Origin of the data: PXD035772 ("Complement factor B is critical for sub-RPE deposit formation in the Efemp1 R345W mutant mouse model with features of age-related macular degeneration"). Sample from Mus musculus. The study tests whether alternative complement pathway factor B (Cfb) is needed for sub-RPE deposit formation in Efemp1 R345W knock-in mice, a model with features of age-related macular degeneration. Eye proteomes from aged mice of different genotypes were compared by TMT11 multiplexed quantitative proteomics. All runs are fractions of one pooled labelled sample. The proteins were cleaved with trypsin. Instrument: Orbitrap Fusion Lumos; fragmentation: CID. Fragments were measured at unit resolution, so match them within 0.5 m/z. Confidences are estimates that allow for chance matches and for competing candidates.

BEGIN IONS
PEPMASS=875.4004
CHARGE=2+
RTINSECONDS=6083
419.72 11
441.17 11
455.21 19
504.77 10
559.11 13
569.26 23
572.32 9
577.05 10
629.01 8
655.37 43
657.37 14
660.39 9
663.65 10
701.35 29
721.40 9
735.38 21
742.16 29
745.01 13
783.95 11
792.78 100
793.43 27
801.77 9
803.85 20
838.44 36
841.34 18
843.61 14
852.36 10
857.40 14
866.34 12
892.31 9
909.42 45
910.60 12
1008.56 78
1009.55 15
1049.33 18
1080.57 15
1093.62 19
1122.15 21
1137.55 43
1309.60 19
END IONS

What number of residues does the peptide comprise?
13 residues in total.

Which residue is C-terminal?
F, phenylalanine.

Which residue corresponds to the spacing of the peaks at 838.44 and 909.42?
With a residue mass of 71.04, alanine (A) matches the gap of 70.98.

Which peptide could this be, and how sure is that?
[+229.1629]-QLTEHAVEGDC[+57.0215]DF (0.99)

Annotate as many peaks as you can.
441.17  y3+
742.16  y6+
841.34  y7+
1049.33  y9+
572.32  b3+
701.35  b4+
838.44  b5+
909.42  b6+
455.21  b6++
1008.56  b7+
504.77  b7++
1137.55  b8+
569.26  b8++
1309.60  b10+
655.37  b10++
735.38  b11++
792.78  b12++
866.34  p-H2O++
910.60  b6+ 13C
1009.55  b7+ 13C

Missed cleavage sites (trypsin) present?
Zero missed sites.

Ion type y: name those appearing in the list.
y3, y6, y7 and y9.